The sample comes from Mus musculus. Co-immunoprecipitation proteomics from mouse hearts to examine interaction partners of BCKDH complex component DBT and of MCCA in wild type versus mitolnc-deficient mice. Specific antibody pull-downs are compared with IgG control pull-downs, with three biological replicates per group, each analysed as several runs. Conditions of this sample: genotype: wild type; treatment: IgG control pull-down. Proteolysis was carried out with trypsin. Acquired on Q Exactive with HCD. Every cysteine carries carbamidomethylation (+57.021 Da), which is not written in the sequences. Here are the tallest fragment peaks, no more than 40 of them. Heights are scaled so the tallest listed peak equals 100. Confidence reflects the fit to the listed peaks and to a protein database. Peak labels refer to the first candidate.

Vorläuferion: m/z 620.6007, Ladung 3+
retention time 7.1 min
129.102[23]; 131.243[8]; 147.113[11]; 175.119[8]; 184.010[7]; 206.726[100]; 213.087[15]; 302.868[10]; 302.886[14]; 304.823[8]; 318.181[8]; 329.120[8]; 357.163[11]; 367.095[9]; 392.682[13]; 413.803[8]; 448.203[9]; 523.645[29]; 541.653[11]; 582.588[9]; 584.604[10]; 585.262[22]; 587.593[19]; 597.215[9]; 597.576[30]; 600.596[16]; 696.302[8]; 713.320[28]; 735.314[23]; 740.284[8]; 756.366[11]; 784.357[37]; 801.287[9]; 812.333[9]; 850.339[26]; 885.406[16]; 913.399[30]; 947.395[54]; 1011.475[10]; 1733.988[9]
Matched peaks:
y1 +K	147.113
y4 +DAD	448.203
y7 +GTE	735.314
y8 +D	850.339
y9 +P	947.395
b4	585.262
b5 +Q	713.320
b5(2+)	357.163
b6 +A	784.357
b6(2+)	392.682
b7 +E	913.399
y1-H2O	129.102
a6	756.366
a7	885.406
Interpretation: [Acetyl]-QREEQAEPDGTEDADK
Chance of being right: 0.85
Modifications: acetylation on the N-terminus | Error: -0.8 ppm | Backbone bonds with an ion: 8 of 15 | Protein: Myosin-6 (Myh6, Q02566) | Location: 369-384 | Order not fixed by the main ion series: Q1-E4, G10-E12, D13-D15